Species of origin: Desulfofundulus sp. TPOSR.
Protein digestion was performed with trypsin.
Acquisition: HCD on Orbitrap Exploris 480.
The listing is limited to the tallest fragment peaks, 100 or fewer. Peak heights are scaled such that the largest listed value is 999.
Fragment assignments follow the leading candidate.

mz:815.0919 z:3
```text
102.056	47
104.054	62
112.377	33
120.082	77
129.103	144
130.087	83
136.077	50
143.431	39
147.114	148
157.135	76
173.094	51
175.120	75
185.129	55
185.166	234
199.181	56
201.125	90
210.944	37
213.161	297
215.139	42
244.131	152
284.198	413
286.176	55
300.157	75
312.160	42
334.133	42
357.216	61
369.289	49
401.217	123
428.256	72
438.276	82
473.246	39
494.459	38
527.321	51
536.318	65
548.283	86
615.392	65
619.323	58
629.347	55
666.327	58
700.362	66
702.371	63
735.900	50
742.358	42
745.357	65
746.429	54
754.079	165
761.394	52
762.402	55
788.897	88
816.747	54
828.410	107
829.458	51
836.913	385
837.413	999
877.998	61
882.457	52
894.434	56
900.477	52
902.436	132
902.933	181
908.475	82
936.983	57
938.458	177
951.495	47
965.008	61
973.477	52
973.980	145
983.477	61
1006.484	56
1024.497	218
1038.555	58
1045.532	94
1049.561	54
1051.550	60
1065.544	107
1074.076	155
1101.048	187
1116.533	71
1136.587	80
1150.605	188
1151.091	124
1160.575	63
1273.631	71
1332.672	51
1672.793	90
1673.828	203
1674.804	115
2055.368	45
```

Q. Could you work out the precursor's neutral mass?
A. In daltons, 2442.254, from (m/z − 1.00728) × 3.

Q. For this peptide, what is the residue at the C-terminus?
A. It is arginine (R).

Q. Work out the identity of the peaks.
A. 175.120 y1 +R, 401.217 y3 +PE, 548.283 y4 +F, 619.323 y5 +A, 761.394 y7 +AA, 908.475 y8 +F, 1045.532 y9 +H, 1160.575 y10 +D, 1273.631 y11 +L, 1672.793 y16, 836.913 y16++, 902.436 y17++ +M, 973.477 y19++ +AA, 213.161 b2 +IV, 284.198 b3 +A, 828.410 y16-NH3++, 185.166 a2, 244.131 internal TAA, 286.176 internal AIT, 357.216 internal AITA, 102.056 immonium E, 104.054 immonium M, 120.082 immonium F, 902.933 y17++ M+1

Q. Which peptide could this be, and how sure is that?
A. IVAITAAMPSGTGLDHFAAAFPER
Reliability: 0.99

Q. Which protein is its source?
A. 1-deoxy-D-xylulose-5-phosphate synthase (dxs, A0A1M6I6A2, Desulfofundulus thermosubterraneus), residues 337 to 360.

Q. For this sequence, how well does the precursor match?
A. Since the calculated m/z is 815.0861, the error works out to +7.1 ppm.

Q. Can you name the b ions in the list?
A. b2 and b3.

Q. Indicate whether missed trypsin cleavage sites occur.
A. No missed cleavages.